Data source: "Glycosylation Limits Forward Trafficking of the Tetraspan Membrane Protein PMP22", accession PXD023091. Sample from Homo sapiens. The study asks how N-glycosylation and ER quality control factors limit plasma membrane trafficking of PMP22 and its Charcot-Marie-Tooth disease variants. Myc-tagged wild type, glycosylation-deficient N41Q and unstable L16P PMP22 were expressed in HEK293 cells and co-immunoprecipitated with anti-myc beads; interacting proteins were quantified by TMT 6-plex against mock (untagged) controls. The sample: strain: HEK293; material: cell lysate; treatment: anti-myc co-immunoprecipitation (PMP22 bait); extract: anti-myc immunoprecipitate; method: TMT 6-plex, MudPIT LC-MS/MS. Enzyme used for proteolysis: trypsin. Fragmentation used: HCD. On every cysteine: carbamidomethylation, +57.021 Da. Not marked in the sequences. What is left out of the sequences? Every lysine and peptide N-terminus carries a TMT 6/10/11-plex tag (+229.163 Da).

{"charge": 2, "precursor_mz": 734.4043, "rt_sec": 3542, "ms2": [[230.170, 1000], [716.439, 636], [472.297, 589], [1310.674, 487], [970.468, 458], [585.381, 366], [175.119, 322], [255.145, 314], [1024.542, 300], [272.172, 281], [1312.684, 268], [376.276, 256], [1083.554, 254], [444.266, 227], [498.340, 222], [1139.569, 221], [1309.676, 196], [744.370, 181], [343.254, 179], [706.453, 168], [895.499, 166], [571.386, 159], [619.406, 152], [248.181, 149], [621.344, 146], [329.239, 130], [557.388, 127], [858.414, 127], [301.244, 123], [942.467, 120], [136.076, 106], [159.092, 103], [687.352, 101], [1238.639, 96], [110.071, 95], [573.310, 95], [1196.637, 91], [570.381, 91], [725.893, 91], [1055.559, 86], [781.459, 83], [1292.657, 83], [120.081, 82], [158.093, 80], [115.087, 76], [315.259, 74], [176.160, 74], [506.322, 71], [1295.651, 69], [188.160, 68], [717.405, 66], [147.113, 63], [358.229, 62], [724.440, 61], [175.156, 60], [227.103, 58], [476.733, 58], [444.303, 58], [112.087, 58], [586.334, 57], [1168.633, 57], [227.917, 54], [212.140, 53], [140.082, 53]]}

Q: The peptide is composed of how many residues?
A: Peptide length = 11 residues.

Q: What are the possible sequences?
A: VDENGPELLPR 99%

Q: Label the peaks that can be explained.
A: y1 at 175.119, y2 at 272.172, y4 at 498.340, y6 at 724.440, y7 at 781.459, y8 at 895.499, y9 at 1024.542, y10 at 1139.569, b1 at 329.239, b2 at 444.266, b3 at 573.310, b4 at 687.352, b5 at 744.370, b7 at 970.468, b8 at 1083.554, b9 at 1196.637, y1-NH3 at 158.093, y2-NH3 at 255.145, a1 at 301.244, a8 at 1055.559, p-NH3++ at 725.893, Imm-R-NH3 at 112.087, intact tag at 230.170

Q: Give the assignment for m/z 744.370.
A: It is b5 at m/z 744.370: the first 5 residues (VDENG), charge 1+.

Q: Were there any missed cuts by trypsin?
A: No.

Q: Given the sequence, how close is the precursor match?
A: Theoretical m/z 734.4039; mass error +0.6 ppm.